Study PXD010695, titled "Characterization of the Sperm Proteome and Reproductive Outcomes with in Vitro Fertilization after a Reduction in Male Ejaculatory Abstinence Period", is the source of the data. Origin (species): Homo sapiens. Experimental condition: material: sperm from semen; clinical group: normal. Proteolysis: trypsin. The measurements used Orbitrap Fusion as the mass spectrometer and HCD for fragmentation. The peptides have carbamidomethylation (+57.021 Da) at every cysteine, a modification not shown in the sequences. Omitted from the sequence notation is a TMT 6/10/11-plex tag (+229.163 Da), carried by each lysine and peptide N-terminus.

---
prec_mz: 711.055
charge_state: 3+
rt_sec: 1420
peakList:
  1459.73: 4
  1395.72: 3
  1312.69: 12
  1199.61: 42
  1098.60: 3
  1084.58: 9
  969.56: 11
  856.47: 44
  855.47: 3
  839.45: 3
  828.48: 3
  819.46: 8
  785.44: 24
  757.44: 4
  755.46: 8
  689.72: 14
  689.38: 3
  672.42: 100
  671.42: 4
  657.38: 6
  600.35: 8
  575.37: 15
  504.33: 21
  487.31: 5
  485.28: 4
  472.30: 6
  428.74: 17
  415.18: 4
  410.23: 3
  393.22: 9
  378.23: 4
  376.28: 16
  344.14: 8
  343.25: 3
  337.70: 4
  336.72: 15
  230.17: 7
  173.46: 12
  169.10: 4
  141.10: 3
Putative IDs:
1) LEQGQAIDDLM(+15.99)PAQK	0.99
Molecular formula: C86[13C]8H157N21[15N]2O30S | Calculated mass: 2130.1397 Da | Intensity explained: 88% | Backbone bonds with an ion: 14 of 14 | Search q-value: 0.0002 | Organism: Homo sapiens | Observed mass: 2130.143 Da
Identified fragments:
376.28 → y1
504.33 → y2
575.37 → y3
672.42 → y4
336.72 → y4^2
819.46 → y5
410.23 → y5^2
343.25 → b1
472.30 → b2
600.35 → b3
657.38 → b4
785.44 → b5
856.47 → b6
969.56 → b7
1084.58 → b8
1199.61 → b9
1312.69 → b10
1459.73 → b11
487.31 → y2-17
755.46 → y5-64
378.23 → y5-64^2
1098.60 → y8-64
839.45 → b6-17
1395.72 → b11-64
757.44 → a5
828.48 → a6
689.72 → precursor-64^3
141.10 → internal-PA-28
169.10 → internal-PA
344.14 → internal-IDD
415.18 → internal-AIDD
230.17 → tag ion